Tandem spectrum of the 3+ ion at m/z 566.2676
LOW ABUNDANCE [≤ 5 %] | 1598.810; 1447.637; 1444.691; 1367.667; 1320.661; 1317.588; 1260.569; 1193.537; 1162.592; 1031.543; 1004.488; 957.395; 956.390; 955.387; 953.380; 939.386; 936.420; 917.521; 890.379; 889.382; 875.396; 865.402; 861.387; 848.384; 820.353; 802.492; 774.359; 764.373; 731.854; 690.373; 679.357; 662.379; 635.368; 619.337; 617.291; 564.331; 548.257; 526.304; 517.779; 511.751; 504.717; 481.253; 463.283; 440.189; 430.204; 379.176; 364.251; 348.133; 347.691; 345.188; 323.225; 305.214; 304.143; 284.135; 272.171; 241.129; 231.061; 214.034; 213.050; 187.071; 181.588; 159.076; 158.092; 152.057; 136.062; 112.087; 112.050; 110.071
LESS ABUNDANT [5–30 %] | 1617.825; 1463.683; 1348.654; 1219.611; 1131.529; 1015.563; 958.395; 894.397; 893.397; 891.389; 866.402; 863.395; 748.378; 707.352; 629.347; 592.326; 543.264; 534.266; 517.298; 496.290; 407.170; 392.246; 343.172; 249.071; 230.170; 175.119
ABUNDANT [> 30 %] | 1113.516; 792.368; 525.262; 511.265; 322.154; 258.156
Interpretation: [+42.0106]-ATDELAS[+79.9663]K[+304.2071]LS[+79.9663]R
Certainty: moderate, 80%
Also possible: [+42.0106]-AT[+79.9663]DELASK[+304.2071]LS[+79.9663]R [very weak, 5%]
Too few site-determining ions to place the modification firmly.
From protein: EF-hand domain-containing protein D2 (Efhd2, Q9D8Y0)
Position in protein: 2-12
Taxon: Mus musculus
Observed mass: 1695.781 Da
Matched peaks for the first candidate:
792.368 → y10++
175.119 → y1
629.347 → b9-H3PO4++
158.092 → y1-NH3
305.214 → intact tag
112.087 → immonium R-NH3
1367.667 → y8

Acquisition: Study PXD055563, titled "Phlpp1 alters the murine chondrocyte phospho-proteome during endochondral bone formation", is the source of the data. Species sampled: Mus musculus. The study asks whether the phosphatases Phlpp1 and Phlpp2 regulate endochondral ossification and how their loss changes chondrocyte signaling. Chondrocytes from wild type, Phlpp1-/-, Phlpp2-/- and Phlpp1/2 double knockout mice were profiled by TMTpro-multiplexed total and phospho-proteomics, alongside transcriptomics. The sample: material: chondrocytes; extract: phosphopeptide enriched (Fe-NTA); fraction: 07. Digestion protease: trypsin. The data come from Orbitrap Fusion Lumos.